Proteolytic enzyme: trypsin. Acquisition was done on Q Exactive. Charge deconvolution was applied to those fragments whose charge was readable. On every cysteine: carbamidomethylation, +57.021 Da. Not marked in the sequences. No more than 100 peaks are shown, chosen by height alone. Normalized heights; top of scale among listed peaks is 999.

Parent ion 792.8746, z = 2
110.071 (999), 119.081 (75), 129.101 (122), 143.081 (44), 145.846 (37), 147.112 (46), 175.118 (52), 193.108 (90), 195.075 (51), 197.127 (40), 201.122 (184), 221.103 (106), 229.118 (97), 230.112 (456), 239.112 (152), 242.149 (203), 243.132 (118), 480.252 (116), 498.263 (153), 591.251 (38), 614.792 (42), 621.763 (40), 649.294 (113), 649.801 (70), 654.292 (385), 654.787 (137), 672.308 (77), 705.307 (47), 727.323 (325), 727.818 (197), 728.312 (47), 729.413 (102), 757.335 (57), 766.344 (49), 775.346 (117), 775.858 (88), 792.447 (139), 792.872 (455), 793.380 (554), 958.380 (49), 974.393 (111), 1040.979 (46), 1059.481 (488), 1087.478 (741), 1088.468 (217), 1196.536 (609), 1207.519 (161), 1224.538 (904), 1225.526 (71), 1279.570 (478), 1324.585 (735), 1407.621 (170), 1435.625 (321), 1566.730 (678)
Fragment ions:
y(4): 498.263
b(2) +VE: 229.118
b(6): 757.335
b(8) +CG: 974.393
b(9) +L: 1087.478
b(10) +H: 1224.538
b(12) 2+ +TQ: 727.323
y(2)-H2O: 242.149
y(2)-NH3: 243.132
y(4)-H2O: 480.252
b(10)-NH3: 1207.519
b(11)-H2O 2+: 654.292
b(12)-H2O: 1435.625
a(2): 201.122
a(9): 1059.481
a(10): 1196.536
precursor 2+: 792.872
int HT-H2O: 221.103
int TQ: 230.112
int HT: 239.112
imm. H: 110.071
b(12) 2+ isotope: 727.818
precursor 2+ isotope: 793.380
Proposed peptides:
  VEENRECGLHTQL, probability 99%
Observed mass: 1583.735 Da
Residues the ladder does not order: V1-E2, E3-E6, C7-G8, T11-Q12